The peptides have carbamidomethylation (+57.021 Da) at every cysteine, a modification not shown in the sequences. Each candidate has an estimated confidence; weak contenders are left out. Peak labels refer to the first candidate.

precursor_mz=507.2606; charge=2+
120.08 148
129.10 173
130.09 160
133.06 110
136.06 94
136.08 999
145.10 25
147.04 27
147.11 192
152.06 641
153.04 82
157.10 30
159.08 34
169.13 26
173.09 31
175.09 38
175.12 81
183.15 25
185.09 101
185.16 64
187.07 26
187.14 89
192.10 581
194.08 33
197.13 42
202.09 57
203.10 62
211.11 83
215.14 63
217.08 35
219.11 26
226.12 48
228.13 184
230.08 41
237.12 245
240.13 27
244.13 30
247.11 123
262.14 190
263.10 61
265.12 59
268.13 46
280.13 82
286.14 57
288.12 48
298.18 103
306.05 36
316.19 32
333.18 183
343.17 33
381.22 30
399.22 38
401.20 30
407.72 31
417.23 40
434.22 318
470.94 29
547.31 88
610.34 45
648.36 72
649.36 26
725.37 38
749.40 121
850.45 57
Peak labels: 136.08 imm(Y); 434.22 y4; 237.12 a2; 147.11 y1; 262.14 y2; 333.18 y3; 129.10 y1-18; 130.09 y1-17; 247.11 b2-18; 749.40 y7; 298.18 int. TTI-18; 185.09 int. TT-18; 187.14 int. TI-28; 547.31 y5; 648.36 y6; 215.14 int. TI; 203.10 int. TT; 265.12 b2; 850.45 y8; 288.12 int. TAD; 197.13 int. TI-18; 159.08 int. AD-28; 316.19 int. TTI; 173.09 int. TA; 401.20 int. ITAD; 244.13 y2-18; 187.07 int. AD; 145.10 int. TA-28
Suggested sequence: YTTTITADK (confidence 0.99)
Chemical formula: C44H72N10O17 | Error: -1.0 ppm | Matched intensity: 55% | Bonds covered: 8 of 8 | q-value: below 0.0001 | Protein: Aminopeptidase N (pepN, B4EVC1) | Protein positions: 141-149 | Measured neutral mass: 1012.507 Da | Order not fixed by the main ion series: none

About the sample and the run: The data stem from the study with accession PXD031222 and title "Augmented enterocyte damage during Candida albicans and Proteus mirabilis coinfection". Species in the dataset: Candida albicans and Proteus mirabilis HI4320. The sample: strain: HI4320; medium: KBM cell culture medium; treatment: none (unconditioned medium); time: 5 h. The digesting enzyme was trypsin. Source instrument: Q Exactive HF.